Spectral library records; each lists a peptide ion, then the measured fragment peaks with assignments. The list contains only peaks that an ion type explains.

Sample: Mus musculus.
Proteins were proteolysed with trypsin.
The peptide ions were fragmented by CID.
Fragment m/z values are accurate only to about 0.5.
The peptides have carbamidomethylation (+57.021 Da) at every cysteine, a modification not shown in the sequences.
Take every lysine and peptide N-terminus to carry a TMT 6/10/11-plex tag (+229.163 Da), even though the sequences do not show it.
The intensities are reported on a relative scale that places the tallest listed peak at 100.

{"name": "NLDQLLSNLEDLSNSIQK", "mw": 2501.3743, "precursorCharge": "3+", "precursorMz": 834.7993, "peak_mz": [376.28,377.28,486.22,487.20,488.25,504.25,505.31,567.35,572.14,617.29,618.35,620.70,685.20,700.12,701.21,704.24,705.27,742.77,799.25,813.34,814.30,818.37,819.46,828.92,842.92,888.25,889.35,891.07,905.32,906.30,926.25,934.69,943.79,991.07,1000.40,1013.35,1014.38,1064.45,1127.47,1128.27,1240.45,1369.51,1370.68,1484.57,1597.63], "y": [36.2,6.2,7.0,8.9,3.8,91.2,20.4,2.9,3.3,27.6,7.3,23.1,8.0,7.0,2.6,19.8,6.4,29.8,30.0,15.0,7.0,28.3,12.6,12.5,18.6,13.2,9.0,17.9,23.8,9.8,36.4,44.7,78.7,100.0,22.5,8.7,4.6,20.1,5.3,4.3,5.5,6.6,4.3,4.2,6.4], "label": ["y1","y1 13C","y2-H2O","y2-NH3","y2-NH3 13C","y2","y2 13C","y8²⁺","b3","y3","y3 13C","b9²⁺","b10²⁺","b4","b4 13C","y4","y4 13C","b11²⁺","b12²⁺","b5","b5 13C","y5","y5 13C","p-H2O³⁺","b13²⁺","y6-NH3","y6-NH3 13C","b14-H2O²⁺","y6","y6 13C","b6","b15-H2O²⁺","b15²⁺","b16-H2O²⁺","y7-H2O or b16²⁺","b7","b7 13C","b17²⁺","b8","b8 13C","b9","b10","b10 13C","b11","b12"]}
Confidence: 0.99